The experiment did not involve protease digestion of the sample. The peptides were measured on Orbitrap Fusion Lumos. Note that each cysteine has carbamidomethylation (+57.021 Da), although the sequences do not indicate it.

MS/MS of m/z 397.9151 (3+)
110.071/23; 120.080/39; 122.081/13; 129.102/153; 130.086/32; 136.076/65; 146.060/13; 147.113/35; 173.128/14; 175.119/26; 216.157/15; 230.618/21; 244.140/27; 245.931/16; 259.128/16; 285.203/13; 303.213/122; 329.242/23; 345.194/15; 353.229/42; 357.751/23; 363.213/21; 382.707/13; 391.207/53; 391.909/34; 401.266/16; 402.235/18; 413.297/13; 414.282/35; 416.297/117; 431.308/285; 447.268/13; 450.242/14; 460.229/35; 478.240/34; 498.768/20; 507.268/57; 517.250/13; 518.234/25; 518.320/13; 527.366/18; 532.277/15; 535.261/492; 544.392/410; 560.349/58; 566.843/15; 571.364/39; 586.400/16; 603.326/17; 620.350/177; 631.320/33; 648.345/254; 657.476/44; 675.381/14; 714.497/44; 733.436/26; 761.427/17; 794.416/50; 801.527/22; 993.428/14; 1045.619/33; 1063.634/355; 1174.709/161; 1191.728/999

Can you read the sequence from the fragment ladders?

The precursor at m/z 397.9151, charge 3+, has a neutral mass of 1190.723 Da.

The y-ion series, read from the C-terminus, with a start of 19.018 (water plus a proton):
y1 147.113: +128.095 = K
y2 303.213: +156.100 = R
y3 431.308: +128.095 = K
y4 544.392: +113.084 = L/I
y5 657.476: +113.084 = L/I
y6 714.497: +57.021 = G
y7 801.527: +87.030 = S
What is left from the last y ion to MH+: 390.20 = residues left unassigned

b series | from N-terminus | start H+ (1.007):
b2 244.140: +243.133 = a mass that would fit D + K, or R + S
b3 391.207: +147.067 = F
b4 478.240: +87.033 = S
b5 535.261: +57.021 = G
b6 648.345: +113.084 = L/I
b7 761.427: +113.082 = L/I
b9 1045.619: +284.192 = a mass that would fit K + R
Subtracting water and the last b ion from MH+: 128.10 = K

What the steps support is <gap 243.133>FSGLLKRK; they leave the rest open. Each L may be isoleucine.

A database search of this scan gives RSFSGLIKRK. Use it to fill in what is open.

243.133 = RS (calculated 243.133)
Calculated mass 1190.725 Da; observed 1190.723 Da.

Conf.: very high
Fragment annotation: {"y1": 147.113, "y2": 303.213, "y3": 431.308, "y3^2": 216.157, "y4": 544.392, "y5": 657.476, "y5^2": 329.242, "y6": 714.497, "y6^2": 357.751, "y7": 801.527, "y7^2": 401.266, "y9^2": 518.320, "b2": 244.140, "b3": 391.207, "b4": 478.240, "b5": 535.261, "b6": 648.345, "b7": 761.427, "b9": 1045.619, "y1-H2O": 129.102, "y1-NH3": 130.086, "y2-H2O": 285.203, "y3-H2O": 413.297, "y3-NH3": 414.282, "y4-NH3": 527.366, "b4-H2O": 460.229, "b4-H2O^2": 230.618, "b5-H2O": 517.250, "b5-NH3": 518.234, "b5-H2O^2": 259.128, "b6-NH3": 631.320, "a3": 363.213, "a4": 450.242, "a5": 507.268, "a6": 620.350, "a7": 733.436, "prec-H2O^3": 391.909, "prec": 1191.728, "immonium F": 120.080}